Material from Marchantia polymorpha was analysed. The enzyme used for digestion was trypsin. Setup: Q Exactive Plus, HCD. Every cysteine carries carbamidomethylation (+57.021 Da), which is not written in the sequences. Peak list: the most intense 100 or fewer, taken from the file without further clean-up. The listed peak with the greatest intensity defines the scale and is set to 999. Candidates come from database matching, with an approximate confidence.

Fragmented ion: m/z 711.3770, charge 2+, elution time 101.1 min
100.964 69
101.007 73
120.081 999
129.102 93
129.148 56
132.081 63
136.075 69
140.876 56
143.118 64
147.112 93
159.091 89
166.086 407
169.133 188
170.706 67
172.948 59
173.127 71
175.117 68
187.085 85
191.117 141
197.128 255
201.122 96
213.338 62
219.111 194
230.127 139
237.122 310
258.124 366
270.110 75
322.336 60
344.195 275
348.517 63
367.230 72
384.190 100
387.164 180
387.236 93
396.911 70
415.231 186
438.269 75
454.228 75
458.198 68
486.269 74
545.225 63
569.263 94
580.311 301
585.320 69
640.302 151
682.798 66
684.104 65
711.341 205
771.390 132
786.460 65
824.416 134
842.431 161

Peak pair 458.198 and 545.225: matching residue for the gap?
Gap: 87.027 | Match: serine (S) | Residue mass: 87.032

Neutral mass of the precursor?
With 1.00728 as the proton mass, (m/z − 1.00728) × 2 = 1420.739 Da.

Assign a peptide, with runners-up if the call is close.
AWEASILAPVFAF
Posterior probability: 0.99

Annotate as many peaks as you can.
- 120.081: Imm-F
- 159.091: Imm-W
- 166.086: y1
- 169.133: int. PV-CO
- 173.127: int. SI-CO
- 197.128: int. PV
- 201.122: int. SI
- 219.111: y2-H2O
- 230.127: a2
- 237.122: y2
- 258.124: b2
- 344.195: int. PVF
- 384.190: y3
- 387.164: b3
- 415.231: int. APVF
- 458.198: b4
- 545.225: b5
- 580.311: y5
- 640.302: b6-H2O
- 771.390: b7
- 824.416: b8-H2O
- 842.431: b8

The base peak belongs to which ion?
The peak at m/z 120.081 belongs to Imm-F, i.e. the immonium ion of phenylalanine.

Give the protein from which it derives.
glucan endo-1,3-beta-D-glucosidase (AXG93_583s1090, A0A176W145), residues 443 to 455 (shared; other genes: 1).

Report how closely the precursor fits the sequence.
Error in ppm: +0.3 (calculated m/z 711.3768).

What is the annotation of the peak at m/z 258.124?
At m/z 258.124 the ion is b2, which denotes the first 2 residues (AW), charge 1+.